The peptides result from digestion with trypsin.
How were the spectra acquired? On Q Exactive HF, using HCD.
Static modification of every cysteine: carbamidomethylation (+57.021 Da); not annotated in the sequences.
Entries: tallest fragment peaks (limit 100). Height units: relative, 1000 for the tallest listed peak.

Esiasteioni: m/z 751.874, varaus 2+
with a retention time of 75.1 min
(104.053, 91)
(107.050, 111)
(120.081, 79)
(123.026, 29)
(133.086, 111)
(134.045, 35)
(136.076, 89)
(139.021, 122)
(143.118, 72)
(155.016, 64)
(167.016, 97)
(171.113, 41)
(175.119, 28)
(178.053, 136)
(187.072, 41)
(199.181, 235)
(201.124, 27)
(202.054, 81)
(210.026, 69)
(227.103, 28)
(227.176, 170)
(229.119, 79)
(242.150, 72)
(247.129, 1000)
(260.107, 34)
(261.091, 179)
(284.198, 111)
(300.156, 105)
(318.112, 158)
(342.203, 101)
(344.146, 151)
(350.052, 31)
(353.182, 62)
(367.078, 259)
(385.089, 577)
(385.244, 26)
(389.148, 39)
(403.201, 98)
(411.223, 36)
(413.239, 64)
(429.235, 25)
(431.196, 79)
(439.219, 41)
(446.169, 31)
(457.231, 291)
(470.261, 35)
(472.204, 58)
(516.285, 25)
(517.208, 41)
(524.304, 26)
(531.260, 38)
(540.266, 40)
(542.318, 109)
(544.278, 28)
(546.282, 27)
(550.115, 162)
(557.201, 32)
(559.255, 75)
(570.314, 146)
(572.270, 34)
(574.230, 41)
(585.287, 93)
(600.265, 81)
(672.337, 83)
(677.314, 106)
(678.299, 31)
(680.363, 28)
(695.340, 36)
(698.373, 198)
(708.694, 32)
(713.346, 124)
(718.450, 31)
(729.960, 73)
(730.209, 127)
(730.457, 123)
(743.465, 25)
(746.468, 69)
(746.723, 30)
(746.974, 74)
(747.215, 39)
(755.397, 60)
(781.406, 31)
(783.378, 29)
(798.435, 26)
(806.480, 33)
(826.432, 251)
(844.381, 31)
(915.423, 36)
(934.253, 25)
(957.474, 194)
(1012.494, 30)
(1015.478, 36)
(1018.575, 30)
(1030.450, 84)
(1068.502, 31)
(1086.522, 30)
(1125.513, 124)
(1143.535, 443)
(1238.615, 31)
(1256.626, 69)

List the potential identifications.
LLDDIQGAMEGLLD
Posterior probability: 99%
Competing matches: none in contention

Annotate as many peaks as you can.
[(104.053, "immonium M"), (134.045, "y1"), (143.118, "int GL-CO"), (171.113, "int GL"), (187.072, "int EG"), (199.181, "a2"), (227.176, "b2"), (229.119, "y2-H2O"), (242.150, "int IQ"), (247.129, "y2"), (260.107, "int GAM"), (261.091, "int ME"), (284.198, "int GLL"), (300.156, "int EGL"), (318.112, "int MEG"), (342.203, "b3"), (344.146, "int LDD"), (389.148, "int GAME"), (413.239, "int EGLL"), (429.235, "a4"), (431.196, "int MEGL"), (439.219, "b4-H2O"), (457.231, "b4"), (472.204, "int DDIQ"), (542.318, "a5"), (546.282, "y5"), (570.314, "b5"), (677.314, "y6"), (680.363, "b6-H2O"), (698.373, "b6"), (755.397, "b7"), (798.435, "a8"), (826.432, "b8"), (915.423, "y9-H2O"), (957.474, "b9"), (1068.502, "b10-H2O"), (1086.522, "b10"), (1143.535, "b11"), (1238.615, "b12-H2O"), (1256.626, "b12")]

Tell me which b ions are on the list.
b2, b3, b4, b5, b6, b7, b8, b9, b10, b11 and b12.

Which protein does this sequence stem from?
Translation initiation factor IF-2 (infB, P72689), residues 885 to 898.